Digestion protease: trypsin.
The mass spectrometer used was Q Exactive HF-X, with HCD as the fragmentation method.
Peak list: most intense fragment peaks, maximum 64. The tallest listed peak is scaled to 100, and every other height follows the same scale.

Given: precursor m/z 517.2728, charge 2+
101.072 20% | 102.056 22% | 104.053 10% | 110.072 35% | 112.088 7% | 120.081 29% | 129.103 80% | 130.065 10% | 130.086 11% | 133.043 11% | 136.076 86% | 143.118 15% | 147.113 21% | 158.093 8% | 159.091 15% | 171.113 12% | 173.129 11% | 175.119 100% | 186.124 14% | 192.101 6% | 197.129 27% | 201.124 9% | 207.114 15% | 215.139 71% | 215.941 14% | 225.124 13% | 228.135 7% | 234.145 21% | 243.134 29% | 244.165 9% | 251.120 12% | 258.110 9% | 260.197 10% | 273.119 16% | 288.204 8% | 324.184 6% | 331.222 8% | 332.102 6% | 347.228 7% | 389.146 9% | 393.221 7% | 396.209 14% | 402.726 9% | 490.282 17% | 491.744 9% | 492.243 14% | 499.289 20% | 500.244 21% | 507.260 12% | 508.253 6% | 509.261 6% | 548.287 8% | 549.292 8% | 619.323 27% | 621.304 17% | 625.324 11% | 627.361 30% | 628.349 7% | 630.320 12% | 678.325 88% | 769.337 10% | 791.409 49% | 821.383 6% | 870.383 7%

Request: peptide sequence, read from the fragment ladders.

The neutral mass calculated from the precursor m/z 517.2728 and charge 2+ is 1032.531 Da.

The y series is read from the C-terminus and starts from water plus a proton (19.018):
y1 147.113: +128.095 = K
y2 234.145: +87.032 = S
y3 347.228: +113.083 = L/I
y4 507.260: +160.032 = C(+57.02)
y5 621.304: +114.044 = N
y6 678.325: +57.021 = G
y7 791.409: +113.084 = L/I
Between the last y ion and the whole peptide (MH+): 242.13 = a gap that may be E + L/I, or K + N (this step gives no order)

These steps get as far as {242.13}LGNC(+57.02)LSK, leaving the gaps open. L stands for leucine or isoleucine, which have the same mass.

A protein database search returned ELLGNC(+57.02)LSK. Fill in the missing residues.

EL accounts for the 242.13 gap (calc. 242.127).
Its calculated mass is 1032.527 Da, and the precursor gives 1032.531.

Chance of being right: 99%
Fragment annotation: a1 at 102.056; y1-H2O at 129.103; y1-NH3 at 130.086; imm C(cam) at 133.043; y1 at 147.113; a2 at 215.139; b2-H2O at 225.124; y2 at 234.145; b2 at 243.134; int. GNC(+57.02) at 332.102; y3 at 347.228; y7++ at 396.209; y4 at 507.260; y5 at 621.304; y6 at 678.325; y7 at 791.409